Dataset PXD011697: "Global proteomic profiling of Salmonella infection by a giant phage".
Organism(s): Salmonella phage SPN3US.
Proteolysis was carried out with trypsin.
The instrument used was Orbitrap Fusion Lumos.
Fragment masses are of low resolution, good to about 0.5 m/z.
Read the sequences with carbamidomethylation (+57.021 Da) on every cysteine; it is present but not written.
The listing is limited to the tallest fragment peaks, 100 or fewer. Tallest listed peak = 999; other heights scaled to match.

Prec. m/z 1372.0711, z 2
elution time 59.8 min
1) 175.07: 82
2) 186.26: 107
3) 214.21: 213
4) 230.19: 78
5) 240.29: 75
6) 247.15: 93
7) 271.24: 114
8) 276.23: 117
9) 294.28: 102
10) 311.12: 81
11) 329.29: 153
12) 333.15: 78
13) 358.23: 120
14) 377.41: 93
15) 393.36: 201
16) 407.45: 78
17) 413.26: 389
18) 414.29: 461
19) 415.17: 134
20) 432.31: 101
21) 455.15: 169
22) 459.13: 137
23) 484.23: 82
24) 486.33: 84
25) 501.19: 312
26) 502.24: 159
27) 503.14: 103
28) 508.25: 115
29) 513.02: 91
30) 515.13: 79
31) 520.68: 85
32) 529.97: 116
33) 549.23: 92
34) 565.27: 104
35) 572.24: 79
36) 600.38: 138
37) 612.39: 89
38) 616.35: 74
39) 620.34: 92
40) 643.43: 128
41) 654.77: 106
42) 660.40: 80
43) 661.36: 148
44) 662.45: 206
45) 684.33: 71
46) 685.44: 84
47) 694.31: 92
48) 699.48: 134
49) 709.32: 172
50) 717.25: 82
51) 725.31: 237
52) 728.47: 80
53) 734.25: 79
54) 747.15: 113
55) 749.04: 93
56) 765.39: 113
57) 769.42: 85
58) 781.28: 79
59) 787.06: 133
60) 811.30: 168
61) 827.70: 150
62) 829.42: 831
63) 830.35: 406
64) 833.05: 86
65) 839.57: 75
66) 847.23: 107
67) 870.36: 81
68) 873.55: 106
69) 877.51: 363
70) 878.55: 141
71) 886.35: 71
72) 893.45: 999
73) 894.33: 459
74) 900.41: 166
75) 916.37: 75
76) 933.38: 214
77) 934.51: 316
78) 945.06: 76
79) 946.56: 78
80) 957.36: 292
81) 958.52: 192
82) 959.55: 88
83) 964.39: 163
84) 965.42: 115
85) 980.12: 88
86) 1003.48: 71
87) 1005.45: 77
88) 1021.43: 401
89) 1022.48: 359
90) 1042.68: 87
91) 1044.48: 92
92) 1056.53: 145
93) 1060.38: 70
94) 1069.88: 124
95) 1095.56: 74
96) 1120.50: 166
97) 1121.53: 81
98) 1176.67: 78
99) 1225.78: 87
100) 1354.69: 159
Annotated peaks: 294.28 y(2) +M[Oxidation]K; 393.36 y(3) +V; 508.25 y(4) +D; 565.27 y(5) +G; 725.31 y(6) +C; 893.45 y(8) +PA; 964.39 y(9) +A; 1021.43 y(10) +G; 1120.50 y(11) +V; 654.77 y(13) 2+ +GM; 1005.45 y(20) 2+; 214.21 b(2) +NV; 271.24 b(3) +G; 358.23 b(4) +S; 620.34 b(6) +FD; 734.25 b(7) +N; 276.23 y(2)-H2O; 1003.48 y(10)-H2O; 717.25 b(7)-NH3; 1060.38 b(10)-H2O; 894.33 y(8) isotope; 965.42 y(9) isotope; 1121.53 y(11) isotope
Sequence: NVGSFDNNDDNVGSGMVGAPACGDVM[Oxidation]K - very strong, 99%
Modified residues: oxidation on M26
Chemical formula: C109H171N33O44S3
Theoretical neutral mass: 2742.1320 Da
Mass error: -1.6 ppm
Matched intensity: 28%
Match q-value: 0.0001
Residues the ladder does not order: N1-V2, F5-D6, N8-S14, G15-M16, P20-A21, M26-K27